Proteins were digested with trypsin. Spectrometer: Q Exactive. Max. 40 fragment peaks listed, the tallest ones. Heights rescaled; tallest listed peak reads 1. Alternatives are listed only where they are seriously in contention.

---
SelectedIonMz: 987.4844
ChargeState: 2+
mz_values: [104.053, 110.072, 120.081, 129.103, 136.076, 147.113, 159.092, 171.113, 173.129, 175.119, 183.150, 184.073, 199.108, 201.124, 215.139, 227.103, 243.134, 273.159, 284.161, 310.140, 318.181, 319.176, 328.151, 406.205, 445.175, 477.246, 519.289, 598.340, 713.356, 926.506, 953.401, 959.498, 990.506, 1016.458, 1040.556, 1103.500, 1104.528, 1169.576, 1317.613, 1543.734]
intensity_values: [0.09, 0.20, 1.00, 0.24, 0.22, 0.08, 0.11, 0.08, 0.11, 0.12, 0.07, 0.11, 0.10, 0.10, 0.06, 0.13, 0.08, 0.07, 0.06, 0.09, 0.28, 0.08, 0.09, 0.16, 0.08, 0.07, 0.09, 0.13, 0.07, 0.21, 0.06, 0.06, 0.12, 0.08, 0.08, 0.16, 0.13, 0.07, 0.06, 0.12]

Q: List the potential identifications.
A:
- LGFLPETISSTDDFYLR 90%

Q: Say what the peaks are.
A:
F immonium	120.081
b3	318.181
Y immonium	136.076
y9	1103.500
y4	598.340
PE internal	227.103
y1	175.119
y13	1543.734
IS-28 internal	173.129
IS internal	201.124
PE-28 internal	199.108
PET-18 internal	310.140
PET internal	328.151
b2	171.113
y8	1016.458
y5	713.356
y11	1317.613
TI internal	215.139

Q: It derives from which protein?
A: 3-phytase (NCU06460, Q7RYV9), residues 149 to 165.

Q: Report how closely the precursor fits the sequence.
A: The calculated value is m/z 987.4964, and the resulting error is -12.1 ppm.

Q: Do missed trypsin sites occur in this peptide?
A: The peptide contains none.

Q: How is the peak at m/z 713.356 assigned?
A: The peak at m/z 713.356 is y5: the last 5 residues (DFYLR), charge 1+.